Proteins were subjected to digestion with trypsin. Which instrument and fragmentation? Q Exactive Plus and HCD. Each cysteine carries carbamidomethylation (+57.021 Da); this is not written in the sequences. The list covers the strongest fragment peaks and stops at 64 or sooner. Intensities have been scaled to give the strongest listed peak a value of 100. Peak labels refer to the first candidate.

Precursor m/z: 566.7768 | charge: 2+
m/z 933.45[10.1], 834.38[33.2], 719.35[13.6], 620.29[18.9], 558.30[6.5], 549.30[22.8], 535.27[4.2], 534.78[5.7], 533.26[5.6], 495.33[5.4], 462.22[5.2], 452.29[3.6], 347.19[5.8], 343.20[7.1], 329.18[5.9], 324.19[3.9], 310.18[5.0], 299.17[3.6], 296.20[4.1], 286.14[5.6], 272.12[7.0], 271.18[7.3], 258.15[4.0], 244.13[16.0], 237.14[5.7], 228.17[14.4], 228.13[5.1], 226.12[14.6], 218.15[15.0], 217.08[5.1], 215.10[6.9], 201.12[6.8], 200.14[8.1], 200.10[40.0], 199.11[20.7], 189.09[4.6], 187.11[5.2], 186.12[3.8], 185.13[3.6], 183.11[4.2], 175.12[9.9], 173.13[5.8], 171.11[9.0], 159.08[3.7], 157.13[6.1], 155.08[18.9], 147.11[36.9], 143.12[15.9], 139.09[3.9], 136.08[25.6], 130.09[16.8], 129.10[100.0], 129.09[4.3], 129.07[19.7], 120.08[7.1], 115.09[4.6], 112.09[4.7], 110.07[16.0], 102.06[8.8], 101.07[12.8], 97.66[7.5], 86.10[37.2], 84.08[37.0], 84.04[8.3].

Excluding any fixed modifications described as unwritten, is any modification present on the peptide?
No reportable modification.

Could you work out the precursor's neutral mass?
By the relation M = (m/z − 1.00728) × 2, M is 1131.539 Da.

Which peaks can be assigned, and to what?
y1 +K 147.11 | y2 +A 218.15 | y3 +E 347.19 | y4 +D 462.22 | y5 +A 533.26 | y6 +S 620.29 | y7 +V 719.35 | y8 +D 834.38 | y9 +V 933.45 | b2 +GA 129.07 | b3 +A 200.10 | b4 +V 299.17 | y1-H2O 129.10 | y1-NH3 130.09 | y2-H2O 200.14 | y2-NH3 201.12 | y3-H2O 329.18 | a2 101.07 | a4 271.18 | internal VSA 258.15 | imm(E-H2O) 84.04 | imm(K-NH3) 84.08 | imm(E) 102.06

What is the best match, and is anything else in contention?
GAAVDVSADEAK, probability 99%

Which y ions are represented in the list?
y1, y2, y3, y4, y5, y6, y7, y8 and y9.

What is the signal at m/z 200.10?
At m/z 200.10: b3, corresponding to the first 3 residues (GAA), charge 1+.

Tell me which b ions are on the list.
b2, b3 and b4.